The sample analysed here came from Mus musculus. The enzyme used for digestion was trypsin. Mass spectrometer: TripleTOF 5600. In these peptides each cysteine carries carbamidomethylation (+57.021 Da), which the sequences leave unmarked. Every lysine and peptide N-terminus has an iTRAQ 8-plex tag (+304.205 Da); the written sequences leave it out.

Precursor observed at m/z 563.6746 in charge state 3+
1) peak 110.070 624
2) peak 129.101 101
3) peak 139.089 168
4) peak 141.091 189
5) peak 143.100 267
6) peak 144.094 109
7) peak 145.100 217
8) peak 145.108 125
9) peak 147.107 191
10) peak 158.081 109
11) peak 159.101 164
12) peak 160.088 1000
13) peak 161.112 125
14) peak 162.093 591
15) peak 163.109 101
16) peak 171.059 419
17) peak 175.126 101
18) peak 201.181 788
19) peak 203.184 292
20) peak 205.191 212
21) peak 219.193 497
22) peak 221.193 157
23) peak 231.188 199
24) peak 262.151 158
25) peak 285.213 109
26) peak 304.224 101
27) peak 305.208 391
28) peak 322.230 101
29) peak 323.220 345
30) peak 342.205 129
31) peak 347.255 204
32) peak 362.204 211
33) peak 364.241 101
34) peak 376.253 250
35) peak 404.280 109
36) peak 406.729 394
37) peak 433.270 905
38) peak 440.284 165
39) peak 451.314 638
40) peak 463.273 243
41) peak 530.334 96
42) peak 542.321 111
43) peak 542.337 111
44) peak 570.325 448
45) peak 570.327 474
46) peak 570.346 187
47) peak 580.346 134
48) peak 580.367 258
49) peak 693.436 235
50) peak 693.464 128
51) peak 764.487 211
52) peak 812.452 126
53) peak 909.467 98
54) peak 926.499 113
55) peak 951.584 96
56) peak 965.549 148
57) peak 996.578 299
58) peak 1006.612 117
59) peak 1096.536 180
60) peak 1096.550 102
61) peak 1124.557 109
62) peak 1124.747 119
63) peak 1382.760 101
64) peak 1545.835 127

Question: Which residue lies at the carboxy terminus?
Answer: Lysine, symbol K.

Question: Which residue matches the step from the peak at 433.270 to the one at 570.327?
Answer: The gap comes to 137.057. The residue that fits is histidine (H), residue mass 137.059.

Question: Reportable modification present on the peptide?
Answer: Negative.

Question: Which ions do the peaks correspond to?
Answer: 451.31 = y1 +K, 580.37 = y2 +E, 693.44 = y3 +L, 764.49 = y4 +A, 1006.61 = y6 +EL, 433.27 = b1 +Q, 570.33 = b2 +H, 342.21 = b3^2 +I, 812.45 = b4 +E, 406.73 = b4^2, 463.27 = b5^2 +L, 996.58 = b6 +A, 542.34 = a2, 110.07 = immonium H

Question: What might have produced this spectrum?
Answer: QHIELALEK
Confidence: near certain
Other possibilities: nothing close

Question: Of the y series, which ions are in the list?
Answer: y1, y2, y3, y4 and y6.